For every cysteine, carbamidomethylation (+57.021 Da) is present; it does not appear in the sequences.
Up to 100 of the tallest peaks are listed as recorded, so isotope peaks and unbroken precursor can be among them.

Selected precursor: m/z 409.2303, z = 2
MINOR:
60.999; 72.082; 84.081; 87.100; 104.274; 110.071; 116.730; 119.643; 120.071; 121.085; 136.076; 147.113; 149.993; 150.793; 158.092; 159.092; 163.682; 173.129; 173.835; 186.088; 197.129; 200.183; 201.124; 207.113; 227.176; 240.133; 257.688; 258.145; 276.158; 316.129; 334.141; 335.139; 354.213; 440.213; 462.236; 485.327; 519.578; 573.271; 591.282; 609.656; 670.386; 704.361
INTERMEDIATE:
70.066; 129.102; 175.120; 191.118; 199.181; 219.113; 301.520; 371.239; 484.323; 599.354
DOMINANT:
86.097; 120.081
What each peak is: 175.120 [y1]; 371.239 [y3]; 484.323 [y4]; 599.354 [y5]; 670.386 [y6]; 219.113 [b2]; 334.141 [b3]; 158.092 [y1-NH3]; 354.213 [y3-NH3]; 316.129 [b3-H2O]; 191.118 [a2]; 197.129 [int PV]; 70.066 [immonium P]; 72.082 [immonium V]; 86.097 [immonium L/I]; 120.081 [immonium F]; 87.100 [immonium L/I 13C]; 121.085 [immonium F 13C]; 485.327 [y4 13C]
ID: FADLPVR 0.90
Formula: C38H60N10O10
Calculated mass: 816.4494 Da
Bonds covered: 5 of 6
Species: Streptomyces peucetius
Measured neutral mass: 816.446 Da
Order not shown by the fragments: P5-V6

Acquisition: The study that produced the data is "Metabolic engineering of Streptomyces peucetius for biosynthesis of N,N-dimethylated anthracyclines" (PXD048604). The sample material stems from Streptomyces peucetius subsp. caesius. Proteins were proteolysed with trypsin. Setup: Q Exactive HF, HCD.